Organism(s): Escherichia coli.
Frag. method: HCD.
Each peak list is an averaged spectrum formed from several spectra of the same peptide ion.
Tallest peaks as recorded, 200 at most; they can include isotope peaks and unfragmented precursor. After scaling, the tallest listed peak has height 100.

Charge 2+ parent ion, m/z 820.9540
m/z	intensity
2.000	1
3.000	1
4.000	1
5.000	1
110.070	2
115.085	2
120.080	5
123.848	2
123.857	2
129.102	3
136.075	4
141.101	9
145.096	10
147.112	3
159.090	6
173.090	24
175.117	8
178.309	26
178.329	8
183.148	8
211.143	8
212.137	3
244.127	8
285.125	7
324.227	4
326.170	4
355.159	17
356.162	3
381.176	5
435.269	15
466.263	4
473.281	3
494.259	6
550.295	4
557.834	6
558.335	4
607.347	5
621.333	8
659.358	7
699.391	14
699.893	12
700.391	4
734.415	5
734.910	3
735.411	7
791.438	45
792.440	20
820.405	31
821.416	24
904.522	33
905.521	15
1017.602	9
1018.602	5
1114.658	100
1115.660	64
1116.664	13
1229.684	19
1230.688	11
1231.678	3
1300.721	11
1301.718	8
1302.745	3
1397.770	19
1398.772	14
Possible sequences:
1. TAAPADPILGLADLFR, probability 99%
Elemental formula: C75H121N19O22
Theoretical neutral mass: 1639.8934 Da
Protein: Aspartate aminotransferase (aspC, P00509)
Order taken from the database: T1-A2, L14-F15
Assigned peaks:
175.12	y1
435.27	y3
550.30	y4
621.33	y5
734.42	y6
791.44	y7
904.52	y8
1017.60	y9
1114.66	y10
557.83	y10++
1229.68	y11
1300.72	y12
1397.77	y13
699.39	y13++
173.09	b2
244.13	b3
145.10	a2
183.15	internal PI-CO
211.14	internal PI
324.23	internal PIL
326.17	internal DPI
355.16	internal APAD
381.18	internal PADP
494.26	internal PADPI
607.35	internal PADPIL
120.08	F immonium
356.16	internal APAD 13C
558.34	y10++ 13C
699.89	y13++ 13C
700.39	y13++ 13C2
792.44	y7 13C
905.52	y8 13C
1018.60	y9 13C
1115.66	y10 13C
1116.66	y10 13C2
1230.69	y11 13C
1231.68	y11 13C2
1301.72	y12 13C
1398.77	y13 13C